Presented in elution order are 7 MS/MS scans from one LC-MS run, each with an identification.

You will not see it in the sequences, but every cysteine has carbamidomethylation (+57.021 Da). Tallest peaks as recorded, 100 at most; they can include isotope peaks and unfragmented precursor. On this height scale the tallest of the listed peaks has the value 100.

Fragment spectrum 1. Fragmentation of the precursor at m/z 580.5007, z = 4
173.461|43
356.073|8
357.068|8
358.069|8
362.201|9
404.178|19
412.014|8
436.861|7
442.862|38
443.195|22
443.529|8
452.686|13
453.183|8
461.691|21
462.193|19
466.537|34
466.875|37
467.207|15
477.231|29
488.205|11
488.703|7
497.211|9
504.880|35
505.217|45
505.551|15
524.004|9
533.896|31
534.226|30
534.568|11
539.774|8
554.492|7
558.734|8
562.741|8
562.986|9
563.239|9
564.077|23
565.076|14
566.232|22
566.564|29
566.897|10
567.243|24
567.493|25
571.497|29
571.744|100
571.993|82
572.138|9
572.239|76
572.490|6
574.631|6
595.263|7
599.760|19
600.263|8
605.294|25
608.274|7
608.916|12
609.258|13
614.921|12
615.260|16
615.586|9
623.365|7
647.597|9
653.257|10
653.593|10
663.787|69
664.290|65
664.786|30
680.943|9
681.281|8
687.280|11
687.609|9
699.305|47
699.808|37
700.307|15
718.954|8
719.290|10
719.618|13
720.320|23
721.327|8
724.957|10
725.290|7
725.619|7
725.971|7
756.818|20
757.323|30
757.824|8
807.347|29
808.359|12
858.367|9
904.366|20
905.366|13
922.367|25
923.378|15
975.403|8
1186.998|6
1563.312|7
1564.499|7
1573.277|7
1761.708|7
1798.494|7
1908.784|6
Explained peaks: y3 = 362.201, y7(2+) = 404.178, b13(3+) = 442.862, b13(3+) iso1 = 443.195, b13(3+) iso2 = 443.529, y8-H2O(2+) = 452.686, y8(2+) = 461.691, y8(2+) iso1 = 462.193, b14(3+) = 466.537, b14(3+) iso1 = 466.875, b14(3+) iso2 = 467.207, y4 = 477.231, y9-H2O(2+) = 488.205, y9-H2O(2+) iso1 = 488.703, y9(2+) = 497.211, b15(3+) = 504.880, b15(3+) iso1 = 505.217, b15(3+) iso2 = 505.551, b16(3+) = 533.896, b16(3+) iso1 = 534.226, y21(4+) = 562.741, b12(2+) = 599.760, b12(2+) iso1 = 600.263, y5 = 605.294, b18(3+) = 614.921, b18(3+) iso1 = 615.260, b19(3+) = 653.257, b19(3+) iso1 = 653.593, b13(2+) = 663.787, b13(2+) iso1 = 664.290, b13(2+) iso2 = 664.786, b14(2+) = 699.305, b14(2+) iso1 = 699.808, b14(2+) iso2 = 700.307, y6 = 720.320, y6 iso1 = 721.327, b21(3+) = 724.957, b21(3+) iso1 = 725.290, b21(3+) iso2 = 725.619, b15(2+) = 756.818, b15(2+) iso1 = 757.323, b15(2+) iso2 = 757.824, y7 = 807.347, y8-H2O = 904.366, y8-H2O iso1 = 905.366, y8 = 922.367, y8 iso1 = 923.378, y9-H2O = 975.403
ID: ASLRDSGHGDSDQADSDQDTNK [90%]
Mods: none; Error: +4.0 ppm; From protein: Protocadherin 17 (Pcdh17, Q5HZI5); Protein's organism: Mus musculus; Residues whose order the peaks leave open: S2-D12, T20-N21

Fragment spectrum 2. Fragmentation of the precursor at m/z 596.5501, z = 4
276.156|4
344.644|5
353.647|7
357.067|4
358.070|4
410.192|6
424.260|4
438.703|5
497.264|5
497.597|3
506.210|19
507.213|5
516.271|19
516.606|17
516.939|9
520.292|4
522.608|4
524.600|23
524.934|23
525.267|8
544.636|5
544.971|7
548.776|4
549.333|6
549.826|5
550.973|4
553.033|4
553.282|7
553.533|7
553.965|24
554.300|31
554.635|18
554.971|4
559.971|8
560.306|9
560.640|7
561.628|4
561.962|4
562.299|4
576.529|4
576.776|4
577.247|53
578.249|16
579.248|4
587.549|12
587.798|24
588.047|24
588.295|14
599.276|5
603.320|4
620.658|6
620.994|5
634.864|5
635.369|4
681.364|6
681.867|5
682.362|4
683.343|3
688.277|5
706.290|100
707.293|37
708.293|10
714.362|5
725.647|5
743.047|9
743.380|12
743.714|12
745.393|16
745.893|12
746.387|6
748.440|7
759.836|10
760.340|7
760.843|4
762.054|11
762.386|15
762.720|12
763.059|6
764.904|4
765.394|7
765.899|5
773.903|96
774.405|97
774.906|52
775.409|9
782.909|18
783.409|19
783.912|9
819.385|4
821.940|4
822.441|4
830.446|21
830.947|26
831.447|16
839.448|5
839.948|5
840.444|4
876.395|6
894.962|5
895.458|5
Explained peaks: y2 = 276.156, y6-H2O(2+) = 344.644, y6(2+) = 353.647, y7(2+) = 410.192, b9-H2O(2+) = 424.260, y8(2+) = 438.703, y4 = 506.210, y4 iso1 = 507.213, b16(3+) = 559.971, b16(3+) iso1 = 560.306, b16(3+) iso2 = 560.640, y5 = 577.247, y5 iso1 = 578.249, y5 iso2 = 579.248, b13-H2O(2+) = 681.364, b13-H2O(2+) iso1 = 681.867, b13-H2O(2+) iso2 = 682.362, y6-H2O = 688.277, y6 = 706.290, y6 iso1 = 707.293, y6 iso2 = 708.293, b14-H2O(2+) = 745.393, b14-H2O(2+) iso1 = 745.893, b8-H2O = 748.440, y13(2+) = 759.836, y13(2+) iso1 = 760.340, y13(2+) iso2 = 760.843, b15-H2O(2+) = 773.903, b15-H2O(2+) iso1 = 774.405, b15-H2O(2+) iso2 = 774.906, b15-H2O(2+) iso3 = 775.409, b15(2+) = 782.909, b15(2+) iso1 = 783.409, b15(2+) iso2 = 783.912, b16-H2O(2+) = 830.446, b16-H2O(2+) iso1 = 830.947, b16-H2O(2+) iso2 = 831.447, b16(2+) = 839.448, b16(2+) iso1 = 839.948, b16(2+) iso2 = 840.444, y8 = 876.395, b17-H2O(2+) = 894.962, b17-H2O(2+) iso1 = 895.458
ID: EGALKPVAVNREDQGLEADDEK [90%]
Mods: none; Error: +2.1 ppm; Residues whose order the peaks leave open: E1-V9, N10-Q14, E21-K22

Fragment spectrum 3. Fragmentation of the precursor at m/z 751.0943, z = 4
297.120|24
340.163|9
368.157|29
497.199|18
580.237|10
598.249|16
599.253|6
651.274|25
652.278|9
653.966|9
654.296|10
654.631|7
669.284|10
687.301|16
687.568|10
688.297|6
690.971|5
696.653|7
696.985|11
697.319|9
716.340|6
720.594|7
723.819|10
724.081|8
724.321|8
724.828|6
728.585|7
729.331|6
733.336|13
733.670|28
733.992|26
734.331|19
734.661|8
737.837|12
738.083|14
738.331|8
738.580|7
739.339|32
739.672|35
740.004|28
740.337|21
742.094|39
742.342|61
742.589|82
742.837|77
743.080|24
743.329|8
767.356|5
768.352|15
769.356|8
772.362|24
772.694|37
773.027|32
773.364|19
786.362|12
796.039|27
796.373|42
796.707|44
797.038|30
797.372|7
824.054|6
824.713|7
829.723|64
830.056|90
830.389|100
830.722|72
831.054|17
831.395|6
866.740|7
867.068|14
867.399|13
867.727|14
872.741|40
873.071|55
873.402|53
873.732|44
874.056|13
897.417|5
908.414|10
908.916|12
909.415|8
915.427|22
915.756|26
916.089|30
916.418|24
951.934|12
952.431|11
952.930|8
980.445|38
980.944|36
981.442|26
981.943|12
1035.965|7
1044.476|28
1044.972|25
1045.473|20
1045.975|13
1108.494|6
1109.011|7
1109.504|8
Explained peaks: b3-H2O = 297.120, b4-H2O = 368.157, b5-H2O = 497.199, b6-H2O = 598.249, b6-H2O iso1 = 599.253, y18(3+) = 653.966, y18(3+) iso1 = 654.296, y18(3+) iso2 = 654.631, b7-H2O = 669.284, b7 = 687.301, y19(3+) = 696.653, y19(3+) iso1 = 696.985, y19(3+) iso2 = 697.319, y12(2+) = 723.819, y12(2+) iso1 = 724.321, y12(2+) iso2 = 724.828, y20(3+) = 739.339, y20(3+) iso1 = 739.672, y20(3+) iso2 = 740.004, y20(3+) iso3 = 740.337, b8-H2O = 768.352, b8-H2O iso1 = 769.356, y21(3+) = 772.362, y21(3+) iso1 = 772.694, y21(3+) iso2 = 773.027, y21(3+) iso3 = 773.364, b8 = 786.362, y22(3+) = 796.039, y22(3+) iso1 = 796.373, y22(3+) iso2 = 796.707, y22(3+) iso3 = 797.038, y23(3+) = 829.723, y23(3+) iso1 = 830.056, y23(3+) iso2 = 830.389, y23(3+) iso3 = 830.722, y24(3+) = 872.741, y24(3+) iso1 = 873.071, y24(3+) iso2 = 873.402, y24(3+) iso3 = 873.732, y16(2+) = 908.414, y16(2+) iso1 = 908.916, y16(2+) iso2 = 909.415, y26(3+) = 915.427, y26(3+) iso1 = 915.756, y26(3+) iso2 = 916.089, y26(3+) iso3 = 916.418, y17(2+) = 951.934, y17(2+) iso1 = 952.431, y17(2+) iso2 = 952.930, y18(2+) = 980.445, y18(2+) iso1 = 980.944, y18(2+) iso2 = 981.442, y18(2+) iso3 = 981.943, y19-NH3(2+) = 1035.965, y19(2+) = 1044.476, y19(2+) iso1 = 1044.972, y19(2+) iso2 = 1045.473, y19(2+) iso3 = 1045.975, y20(2+) = 1108.494
ID: EQGAETAVQQGSGAQLAMEEENRSHGMR [99%]
Mods: none; Error: +2.2 ppm; From protein: R3H and coiled-coil domain-containing protein 1 (R3hcc1, Q8BSI6); Protein's organism: Mus musculus; Residues whose order the peaks leave open: E1-Q2, G3-A4, G13-L16, A17-R28

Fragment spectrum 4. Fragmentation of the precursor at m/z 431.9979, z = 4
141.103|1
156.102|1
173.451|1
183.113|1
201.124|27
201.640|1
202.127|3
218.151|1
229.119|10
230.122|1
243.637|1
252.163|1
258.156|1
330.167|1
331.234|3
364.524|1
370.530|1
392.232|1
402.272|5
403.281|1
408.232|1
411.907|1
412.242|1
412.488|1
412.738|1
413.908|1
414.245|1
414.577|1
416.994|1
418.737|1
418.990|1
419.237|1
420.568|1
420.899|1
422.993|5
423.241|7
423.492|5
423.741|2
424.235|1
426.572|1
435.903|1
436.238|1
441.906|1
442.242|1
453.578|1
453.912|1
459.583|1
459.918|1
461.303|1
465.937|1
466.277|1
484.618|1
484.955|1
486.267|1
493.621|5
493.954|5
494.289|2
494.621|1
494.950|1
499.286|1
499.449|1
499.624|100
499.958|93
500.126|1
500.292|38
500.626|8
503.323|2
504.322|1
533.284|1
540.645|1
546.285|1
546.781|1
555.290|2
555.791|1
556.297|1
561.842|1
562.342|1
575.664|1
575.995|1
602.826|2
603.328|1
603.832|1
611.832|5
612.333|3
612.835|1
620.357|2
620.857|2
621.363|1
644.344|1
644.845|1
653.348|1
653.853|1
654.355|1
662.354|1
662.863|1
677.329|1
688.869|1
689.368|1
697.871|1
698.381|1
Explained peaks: a2 = 201.124, y4(2+) = 201.640, a2 iso1 = 202.127, y2 = 218.151, b2 = 229.119, b2 iso1 = 230.122, b4(2+) = 243.637, y5(2+) = 252.163, int. TR = 258.156, b3 = 330.167, y3 = 331.234, b10(3+) = 370.530, y4 = 402.272, y12(3+) = 413.908, y12(3+) iso1 = 414.245, y12(3+) iso2 = 414.577, b12(3+) = 441.906, int. TRPS = 442.242, y13(3+) = 465.937, b4 = 486.267, y14(3+) = 499.624, y14(3+) iso1 = 499.958, y14(3+) iso2 = 500.292, y14(3+) iso3 = 500.626, y5 = 503.323, y5 iso1 = 504.322, b10-H2O(2+) = 546.285, b10-H2O(2+) iso1 = 546.781, b10(2+) = 555.290, b10(2+) iso1 = 555.791, b10(2+) iso2 = 556.297, parent(3+) = 575.664, parent(3+) iso1 = 575.995, b11-H2O(2+) = 602.826, b11-H2O(2+) iso1 = 603.328, b11-H2O(2+) iso2 = 603.832, b11(2+) = 611.832, b11(2+) iso1 = 612.333, b11(2+) iso2 = 612.835, y12(2+) = 620.357, y12(2+) iso1 = 620.857, y12(2+) iso2 = 621.363, b12-H2O(2+) = 653.348, b12-H2O(2+) iso1 = 653.853, b12-H2O(2+) iso2 = 654.355, b12(2+) = 662.354, b13-H2O(2+) = 688.869, b13-H2O(2+) iso1 = 689.368, b13(2+) = 697.871
ID: DITRPSRPADLTALAK [90%]
Mods: none; Error: +2.6 ppm; From protein: Traf2 and NCK-interacting protein kinase (Tnik, P83510); Protein's organism: Mus musculus; Residues whose order the peaks leave open: D1-I2, P5-D10, A15-K16

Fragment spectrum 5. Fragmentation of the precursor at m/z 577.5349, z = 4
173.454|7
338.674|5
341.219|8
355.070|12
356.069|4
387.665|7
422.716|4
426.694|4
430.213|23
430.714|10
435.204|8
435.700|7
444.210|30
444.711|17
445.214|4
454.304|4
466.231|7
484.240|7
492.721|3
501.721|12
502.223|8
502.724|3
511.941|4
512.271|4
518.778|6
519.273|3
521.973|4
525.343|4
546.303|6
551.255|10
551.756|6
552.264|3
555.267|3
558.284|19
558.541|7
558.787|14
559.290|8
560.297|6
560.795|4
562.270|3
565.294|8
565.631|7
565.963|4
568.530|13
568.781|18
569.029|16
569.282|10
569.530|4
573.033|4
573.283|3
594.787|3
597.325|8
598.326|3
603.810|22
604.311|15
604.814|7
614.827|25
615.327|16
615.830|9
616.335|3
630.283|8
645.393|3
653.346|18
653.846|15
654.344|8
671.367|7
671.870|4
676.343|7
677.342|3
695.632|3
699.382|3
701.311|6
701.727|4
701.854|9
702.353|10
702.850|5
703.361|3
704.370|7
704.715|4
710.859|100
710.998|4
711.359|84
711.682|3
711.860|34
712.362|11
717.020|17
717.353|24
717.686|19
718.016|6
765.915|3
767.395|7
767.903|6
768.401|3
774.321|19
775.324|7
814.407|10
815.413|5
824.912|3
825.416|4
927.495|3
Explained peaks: b7(2+) = 387.665, b8-H2O(2+) = 435.204, b8-NH3(2+) = 435.700, b8(2+) = 444.210, b8(2+) iso1 = 444.711, b8(2+) iso2 = 445.214, b9-H2O(2+) = 492.721, b9(2+) = 501.721, b9(2+) iso1 = 502.223, b9(2+) iso2 = 502.724, y14(3+) = 511.941, y14(3+) iso1 = 512.271, b10(2+) = 551.255, b10(2+) iso1 = 551.756, parent-H2O(4+) = 573.033, parent-NH3(4+) = 573.283, y11(2+) = 603.810, y11(2+) iso1 = 604.311, y11(2+) iso2 = 604.814, y6 = 645.393, y12(2+) = 653.346, y12(2+) iso1 = 653.846, y12(2+) iso2 = 654.344, y13-H2O(2+) = 701.854, y13-NH3(2+) = 702.353, y13-NH3(2+) iso1 = 702.850, y13(2+) = 710.859, y13(2+) iso1 = 711.359, y13(2+) iso2 = 711.860, y13(2+) iso3 = 712.362, y19(3+) = 717.020, y19(3+) iso1 = 717.353, y19(3+) iso2 = 717.686, y19(3+) iso3 = 718.016, y14(2+) = 767.395, y14(2+) iso1 = 767.903, y14(2+) iso2 = 768.401, b7 = 774.321, b7 iso1 = 775.324, y15(2+) = 824.912, y15(2+) iso1 = 825.416
ID: GTDKEQDIDVSSHSYTINGLK [90%]
Mods: none; Error: +3.4 ppm; From protein: Neogenin (Neo1, P97798); Protein's organism: Mus musculus; Residues whose order the peaks leave open: G1-T2, D3-Q6, S11-Y15, T16-K21

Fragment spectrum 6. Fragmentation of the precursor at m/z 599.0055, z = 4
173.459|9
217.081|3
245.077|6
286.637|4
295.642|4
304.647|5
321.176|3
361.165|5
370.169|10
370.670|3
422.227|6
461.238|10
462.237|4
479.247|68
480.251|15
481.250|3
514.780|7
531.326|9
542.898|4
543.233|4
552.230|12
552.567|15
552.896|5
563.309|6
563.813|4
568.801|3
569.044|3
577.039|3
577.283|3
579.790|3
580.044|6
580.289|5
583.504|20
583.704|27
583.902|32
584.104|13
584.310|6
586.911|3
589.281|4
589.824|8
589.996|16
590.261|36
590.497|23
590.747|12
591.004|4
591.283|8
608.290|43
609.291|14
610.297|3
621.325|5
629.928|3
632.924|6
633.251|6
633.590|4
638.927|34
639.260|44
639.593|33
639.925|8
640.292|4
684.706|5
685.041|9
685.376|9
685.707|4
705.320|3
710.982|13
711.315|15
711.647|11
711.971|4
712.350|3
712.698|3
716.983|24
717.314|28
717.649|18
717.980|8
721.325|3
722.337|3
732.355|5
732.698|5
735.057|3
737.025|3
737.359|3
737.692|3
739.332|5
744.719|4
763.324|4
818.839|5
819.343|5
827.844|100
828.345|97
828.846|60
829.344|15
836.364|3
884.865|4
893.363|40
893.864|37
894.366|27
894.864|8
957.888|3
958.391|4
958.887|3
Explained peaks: a2 = 217.081, b2 = 245.077, y6-H2O(2+) = 295.642, y6(2+) = 304.647, y3 = 321.176, y7-H2O(2+) = 361.165, y7(2+) = 370.169, y7(2+) iso1 = 370.670, y4 = 422.227, y5-H2O = 461.238, y5-H2O iso1 = 462.237, y5 = 479.247, y5 iso1 = 480.251, b13(3+) = 552.230, b13(3+) iso1 = 552.567, y6 = 608.290, y6 iso1 = 609.291, y6 iso2 = 610.297, b15(3+) = 638.927, b15(3+) iso1 = 639.260, b15(3+) iso2 = 639.593, b15(3+) iso3 = 639.925, y18(3+) = 716.983, y18(3+) iso1 = 717.314, y18(3+) iso2 = 717.649, y18(3+) iso3 = 717.980, y7-H2O = 721.325, y7 = 739.332, b12(2+) = 763.324, b13-H2O(2+) = 818.839, b13-H2O(2+) iso1 = 819.343, b13(2+) = 827.844, b13(2+) iso1 = 828.345, b13(2+) iso2 = 828.846, b13(2+) iso3 = 829.344, b14-NH3(2+) = 884.865, b14(2+) = 893.363, b14(2+) iso1 = 893.864, b14(2+) iso2 = 894.366, b14(2+) iso3 = 894.864, b15(2+) = 957.888, b15(2+) iso1 = 958.391, b15(2+) iso2 = 958.887
ID: DESQYFRFHADEEMEGTSSK [90%]
Mods: none; Error: +0.6 ppm; From protein: Phosphatidylinositol 3,4,5-trisphosphate-dependent Rac exchanger 1 protein (Prex1, Q69ZK0); Protein's organism: Mus musculus; Residues whose order the peaks leave open: D1-E2, S3-E12, S18-K20

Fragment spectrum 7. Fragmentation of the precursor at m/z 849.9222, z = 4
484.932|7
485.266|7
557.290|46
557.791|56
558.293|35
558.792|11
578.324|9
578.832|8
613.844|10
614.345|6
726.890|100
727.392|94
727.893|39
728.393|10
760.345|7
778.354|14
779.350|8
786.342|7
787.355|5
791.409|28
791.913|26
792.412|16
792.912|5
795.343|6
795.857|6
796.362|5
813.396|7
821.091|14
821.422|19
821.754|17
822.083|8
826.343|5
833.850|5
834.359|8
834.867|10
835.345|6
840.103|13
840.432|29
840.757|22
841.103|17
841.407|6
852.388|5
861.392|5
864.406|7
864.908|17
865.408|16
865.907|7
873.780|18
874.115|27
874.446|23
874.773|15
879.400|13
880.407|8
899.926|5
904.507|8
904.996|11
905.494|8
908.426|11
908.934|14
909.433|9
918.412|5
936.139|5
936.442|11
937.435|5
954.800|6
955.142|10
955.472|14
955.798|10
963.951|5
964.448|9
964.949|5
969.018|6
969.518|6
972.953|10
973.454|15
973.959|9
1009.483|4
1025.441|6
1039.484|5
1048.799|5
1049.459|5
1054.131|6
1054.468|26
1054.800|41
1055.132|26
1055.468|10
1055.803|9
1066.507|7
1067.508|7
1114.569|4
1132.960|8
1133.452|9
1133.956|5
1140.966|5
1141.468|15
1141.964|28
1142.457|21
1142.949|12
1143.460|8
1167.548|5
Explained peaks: y13(3+) = 484.932, int. ELLE = 485.266, y10(2+) = 578.324, y11(2+) = 613.844, y11(2+) iso1 = 614.345, y13(2+) = 726.890, y13(2+) iso1 = 727.392, y13(2+) iso2 = 727.893, y13(2+) iso3 = 728.393, b7-H2O = 760.345, b7 = 778.354, b7 iso1 = 779.350, y14(2+) = 791.409, y14(2+) iso1 = 791.913, y14(2+) iso2 = 792.412, y14(2+) iso3 = 792.912, y22(3+) = 821.091, y22(3+) iso1 = 821.422, y22(3+) iso2 = 821.754, y22(3+) iso3 = 822.083, y23(3+) = 840.103, y23(3+) iso1 = 840.432, b8-H2O = 861.392, y24(3+) = 873.780, y24(3+) iso1 = 874.115, y24(3+) iso2 = 874.446, b8 = 879.400, b8 iso1 = 880.407, y16(2+) = 904.507, b9-H2O = 918.412, y26(3+) = 954.800, y26(3+) iso1 = 955.142, y26(3+) iso2 = 955.472, y26(3+) iso3 = 955.798, y17(2+) = 969.018, y17(2+) iso1 = 969.518
ID: AFTSQGWTGPPDSQELLEPEAPEPHPVRAPR [90%]
Mods: none; Error: +1.8 ppm; From protein: Proline-rich transmembrane protein 3 (Prrt3, Q6PE13); Protein's organism: Mus musculus; Residues whose order the peaks leave open: A1-Q5, G6-W7, P10-Q14, P19-E20, P22-R31

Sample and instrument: The sample was obtained from Mus musculus. Cleavage enzyme: trypsin. The instrument in this experiment was LTQ Orbitrap Elite; ions were fragmented by CID.